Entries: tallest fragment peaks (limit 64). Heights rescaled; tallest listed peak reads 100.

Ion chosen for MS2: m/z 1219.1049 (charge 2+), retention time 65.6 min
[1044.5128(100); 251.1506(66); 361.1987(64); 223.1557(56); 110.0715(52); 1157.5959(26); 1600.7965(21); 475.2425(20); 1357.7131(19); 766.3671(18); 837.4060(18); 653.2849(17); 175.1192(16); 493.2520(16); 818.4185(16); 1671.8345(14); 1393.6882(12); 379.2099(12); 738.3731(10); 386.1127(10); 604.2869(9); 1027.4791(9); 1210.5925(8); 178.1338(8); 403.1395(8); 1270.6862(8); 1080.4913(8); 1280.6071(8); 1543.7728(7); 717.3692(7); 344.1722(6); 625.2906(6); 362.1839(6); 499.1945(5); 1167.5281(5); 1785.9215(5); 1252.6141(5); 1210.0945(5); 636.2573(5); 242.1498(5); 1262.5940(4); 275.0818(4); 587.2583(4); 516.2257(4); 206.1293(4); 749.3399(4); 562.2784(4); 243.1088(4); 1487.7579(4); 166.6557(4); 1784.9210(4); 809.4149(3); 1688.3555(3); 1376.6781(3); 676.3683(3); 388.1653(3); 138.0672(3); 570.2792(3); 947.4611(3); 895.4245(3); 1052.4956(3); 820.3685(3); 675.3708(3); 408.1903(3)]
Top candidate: HLQNC(cam)LAGGESLLPETLENWR
Estimated confidence: 99%
Not ruled out: none in contention
Modified residues: carbamidomethylation on C5
Molecular formula: C105H165N31O34S
Theoretical neutral mass: 2436.1856 Da
Precursor mass error: +4.0 ppm
Intensity explained: 92%
Precursor neutral mass: 2436.195 Da
Stretches of unproven order: H1-L2, G9-E10
Explained peaks: 1044.5128: y8, 251.1506: b2, 361.1987: y2, 223.1557: a2, 110.0715: immonium H, 1157.5959: y9, 1600.7965: y14, 475.2425: y3, 1357.7131: y11, 766.3671: b6, 837.4060: b7, 653.2849: b5, 175.1192: y1, 493.2520: b4, 818.4185: y6, 1671.8345: y15, 1393.6882: b13, 379.2099: b3, 738.3731: a6, 604.2869: y4, 1027.4791: y8-NH3, 1210.5925: parent-NH3^2, 403.1395: internal-QNC(cam), 1270.6862: y10, 1080.4913: b10, 1280.6071: b12, 1543.7728: y13, 717.3692: y5, 344.1722: y2-NH3, 625.2906: a5, 362.1839: b3-NH3, 1167.5281: b11, 1785.9215: y16 iso1, 1252.6141: a12, 1210.0945: parent-H2O^2, 636.2573: b5-NH3, 242.1498: internal-LQ, 1262.5940: b12-H2O, 275.0818: internal-NC(cam), 587.2583: y4-NH3, 516.2257: internal-LQNC(cam), 749.3399: b6-NH3, 243.1088: internal-QN, 1784.9210: y16, 809.4149: a7, 388.1653: internal-NC(cam)L, 570.2792: internal-PETLE, 947.4611: y7, 1052.4956: a10

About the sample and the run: Biological source: Homo sapiens. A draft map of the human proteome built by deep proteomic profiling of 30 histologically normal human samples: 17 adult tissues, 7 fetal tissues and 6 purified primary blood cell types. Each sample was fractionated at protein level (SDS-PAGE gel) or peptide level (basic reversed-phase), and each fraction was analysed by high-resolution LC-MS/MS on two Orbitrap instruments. Experimental condition: clinical group: histologically normal; time: adult; material: kidney; extract: basic reversed-phase peptide fractionation; method: basic reversed-phase fractionation, LTQ Orbitrap Velos; fraction: 17. Method used for fragmentation: HCD.